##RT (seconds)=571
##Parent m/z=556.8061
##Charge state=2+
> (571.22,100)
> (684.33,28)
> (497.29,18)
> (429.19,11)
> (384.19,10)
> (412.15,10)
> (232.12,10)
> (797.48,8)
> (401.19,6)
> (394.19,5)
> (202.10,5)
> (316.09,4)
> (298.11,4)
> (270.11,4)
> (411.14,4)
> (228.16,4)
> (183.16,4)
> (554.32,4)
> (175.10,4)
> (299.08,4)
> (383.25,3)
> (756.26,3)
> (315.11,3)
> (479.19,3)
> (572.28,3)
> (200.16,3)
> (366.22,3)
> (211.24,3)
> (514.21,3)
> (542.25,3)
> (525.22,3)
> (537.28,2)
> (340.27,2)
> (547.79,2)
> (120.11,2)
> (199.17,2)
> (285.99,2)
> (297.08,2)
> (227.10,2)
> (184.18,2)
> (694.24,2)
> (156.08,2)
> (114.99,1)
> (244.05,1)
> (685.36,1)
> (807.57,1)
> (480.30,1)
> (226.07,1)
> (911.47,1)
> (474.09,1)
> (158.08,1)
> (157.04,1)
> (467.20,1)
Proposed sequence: GGSNLIPLEGR (prob. 0.99)
Modifications: none; Chemical formula: C47H81N15O16; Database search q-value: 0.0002; Neutral mass: 1111.598 Da
Ion assignments:
571.22	y5
684.33	y6
429.19	b5
412.15	b5-NH3
232.12	y2
797.48	y7
401.19	a5
202.10	b3
316.09	b4
298.11	b4-H2O
411.14	b5-H2O
554.32	y5-NH3
175.10	y1
572.28	y5 M+1
542.25	b6
525.22	b6-NH3
547.79	prec-H2O^2
685.36	y6 M+1

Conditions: For digestion, trypsin was used. Note that the instrument was Orbitrap Fusion Lumos. Fragments were measured at unit resolution, so match them within 0.5 m/z.